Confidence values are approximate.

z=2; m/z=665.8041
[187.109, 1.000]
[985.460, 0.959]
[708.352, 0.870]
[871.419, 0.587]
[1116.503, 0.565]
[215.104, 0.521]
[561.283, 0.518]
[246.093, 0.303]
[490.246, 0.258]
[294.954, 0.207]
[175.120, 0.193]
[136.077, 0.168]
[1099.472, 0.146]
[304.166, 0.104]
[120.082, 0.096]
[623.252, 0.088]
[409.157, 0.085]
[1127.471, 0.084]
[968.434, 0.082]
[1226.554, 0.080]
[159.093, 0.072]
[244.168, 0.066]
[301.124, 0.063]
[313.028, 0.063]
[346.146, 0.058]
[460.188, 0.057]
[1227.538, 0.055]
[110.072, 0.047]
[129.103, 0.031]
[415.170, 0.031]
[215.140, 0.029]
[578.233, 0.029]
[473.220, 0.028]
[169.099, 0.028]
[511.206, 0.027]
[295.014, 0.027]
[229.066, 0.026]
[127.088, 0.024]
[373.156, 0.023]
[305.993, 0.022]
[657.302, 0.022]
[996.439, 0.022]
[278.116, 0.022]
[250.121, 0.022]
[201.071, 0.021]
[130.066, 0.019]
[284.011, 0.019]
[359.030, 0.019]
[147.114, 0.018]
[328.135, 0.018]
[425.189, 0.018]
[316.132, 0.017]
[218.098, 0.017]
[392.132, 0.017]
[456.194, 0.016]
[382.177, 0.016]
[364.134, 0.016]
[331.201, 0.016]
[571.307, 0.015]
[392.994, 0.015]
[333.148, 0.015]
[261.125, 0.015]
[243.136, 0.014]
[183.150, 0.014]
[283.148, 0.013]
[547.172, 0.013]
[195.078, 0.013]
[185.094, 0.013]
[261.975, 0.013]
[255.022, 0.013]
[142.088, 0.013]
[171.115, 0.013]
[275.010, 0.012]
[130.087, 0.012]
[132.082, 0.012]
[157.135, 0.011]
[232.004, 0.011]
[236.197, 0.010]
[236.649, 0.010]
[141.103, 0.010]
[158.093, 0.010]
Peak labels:
* 120.082 = Imm-F
* 136.077 = Imm-Y
* 158.093 = y1-NH3
* 159.093 = Imm-W
* 175.120 = y1
* 187.109 = a2
* 215.104 = b2
* 218.098 = internal MN-CO
* 246.093 = internal MN
* 250.121 = internal NY-CO
* 278.116 = internal NY
* 304.166 = y2
* 316.132 = internal WE
* 328.135 = b3-H2O
* 346.146 = b3
* 382.177 = internal YFA
* 409.157 = internal MNY
* 460.188 = b4
* 473.220 = y3-NH3
* 490.246 = y3
* 561.283 = y4
* 623.252 = b5
* 708.352 = y5
* 871.419 = y6
* 968.434 = y7-NH3
* 985.460 = y7
* 1099.472 = y8-NH3
* 1116.503 = y8
First choice: DVMNYFAWER, high, 99%
Mods: none
Precursor error: +9.3 ppm
Backbone bonds with an ion: 8 of 9
Organism: Homo sapiens
Neutral mass: 1329.594 Da
Residues whose order the peaks leave open: D1-V2

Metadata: Species of origin: Homo sapiens. Spectra were acquired by HCD fragmentation.